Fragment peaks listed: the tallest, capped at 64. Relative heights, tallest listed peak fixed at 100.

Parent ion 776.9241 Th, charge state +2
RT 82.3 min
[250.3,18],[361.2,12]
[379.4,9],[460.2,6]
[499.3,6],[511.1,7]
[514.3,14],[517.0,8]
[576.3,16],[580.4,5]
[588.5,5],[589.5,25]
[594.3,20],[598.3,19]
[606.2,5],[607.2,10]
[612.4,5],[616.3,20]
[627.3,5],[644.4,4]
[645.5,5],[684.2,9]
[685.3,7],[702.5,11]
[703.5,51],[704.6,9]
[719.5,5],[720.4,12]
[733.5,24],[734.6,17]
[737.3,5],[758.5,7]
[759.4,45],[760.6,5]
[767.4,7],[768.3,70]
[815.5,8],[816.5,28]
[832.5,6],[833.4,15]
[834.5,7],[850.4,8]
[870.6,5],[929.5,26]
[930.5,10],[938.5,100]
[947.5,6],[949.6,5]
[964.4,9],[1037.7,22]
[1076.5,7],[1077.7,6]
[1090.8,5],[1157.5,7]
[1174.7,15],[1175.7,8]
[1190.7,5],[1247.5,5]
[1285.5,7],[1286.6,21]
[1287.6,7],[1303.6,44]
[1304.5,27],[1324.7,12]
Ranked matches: {"FSAGNFLINPLEPK[Label:13C(6)]": "very strong"}
Mods: a heavy SILAC label on K14 | Share of listed intensity explained: 52% | Bond coverage: 7 of 13 | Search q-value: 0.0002 | Protein: SRSF protein kinase 1 (Srpk1, O70551) | Residues: 466-479 | Precursor neutral mass: 1551.834 Da | Order taken from the database: F1-G4, N5-F6, P10-L11, P13-K14
Fragment ions: y2 250.3, y3 379.4, y5 589.5, y6 703.5, y7 816.5, y8 929.5, y10 1190.7, b7 737.3, b8 850.4, b9 964.4, b11 1174.7, b12 1303.6, y3-H2O 361.2, b5-NH3 460.2, b6-H2O 606.2, b6-NH3 607.2, b7-H2O 719.5, b7-NH3 720.4, b8-H2O 832.5, b8-NH3 833.4, b9-NH3 947.5, b11-NH3 1157.5, b12-NH3 1286.6, prec-H2O++ 768.3, y6 M+1 704.6, b8-NH3 M+1 834.5, y8 M+1 930.5, b11 M+1 1175.7, b12-NH3 M+1 1287.6, b12 M+1 1304.5

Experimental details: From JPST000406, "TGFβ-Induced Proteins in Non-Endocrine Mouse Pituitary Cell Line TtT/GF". organism=Mus musculus. Conditions of this sample: strain: TtT/GF; material: cultured cells; silac mix: vehicle (light) and TGFβ (heavy); fraction: fraction 10. Proteolysis was carried out with trypsin. MS used: LTQ Orbitrap. MS2 resolution: low (0.5 m/z tolerance).